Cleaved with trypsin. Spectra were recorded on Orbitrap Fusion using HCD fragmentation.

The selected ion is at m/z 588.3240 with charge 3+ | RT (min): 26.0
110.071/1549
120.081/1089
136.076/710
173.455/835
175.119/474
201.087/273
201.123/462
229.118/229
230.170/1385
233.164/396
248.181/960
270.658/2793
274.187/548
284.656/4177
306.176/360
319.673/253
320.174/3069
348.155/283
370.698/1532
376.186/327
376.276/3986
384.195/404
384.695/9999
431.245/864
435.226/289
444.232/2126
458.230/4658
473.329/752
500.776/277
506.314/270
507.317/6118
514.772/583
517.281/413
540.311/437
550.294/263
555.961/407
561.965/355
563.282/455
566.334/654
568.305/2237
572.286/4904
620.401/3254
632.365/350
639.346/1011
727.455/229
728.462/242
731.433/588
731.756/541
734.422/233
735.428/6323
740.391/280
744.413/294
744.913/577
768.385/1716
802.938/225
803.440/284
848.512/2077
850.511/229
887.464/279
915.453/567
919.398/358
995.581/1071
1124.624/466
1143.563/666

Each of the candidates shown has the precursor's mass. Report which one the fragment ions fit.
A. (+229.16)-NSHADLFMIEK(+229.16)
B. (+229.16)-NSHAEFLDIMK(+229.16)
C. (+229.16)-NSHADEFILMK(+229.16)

Result: B, (+229.16)-NSHAEFLDIMK(+229.16).

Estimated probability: 0.99
Ions assigned: {"b5++": 384.695, "y4+": 735.428, "y2+": 507.317, "b8++": 572.286, "b6++": 458.230, "b3++": 284.656, "y1+": 376.276, "y3+": 620.401, "b4++": 320.174, "b3+": 568.305, "y5+": 848.512, "b5+": 768.385, "imm H": 110.071, "intact tag": 230.170, "imm F": 120.081, "y6+": 995.581, "b4+": 639.346, "b2+": 431.245, "b8+": 1143.563, "b7++": 514.772, "b6+": 915.453, "y7+": 1124.624, "internal LD-CO": 201.123, "b8-H2O++": 563.282, "a3+": 540.311, "b5-NH3++": 376.186, "internal AEF": 348.155, "a5+": 740.391, "internal AE": 201.087, "b3-H2O+": 550.294, "internal LD": 229.118}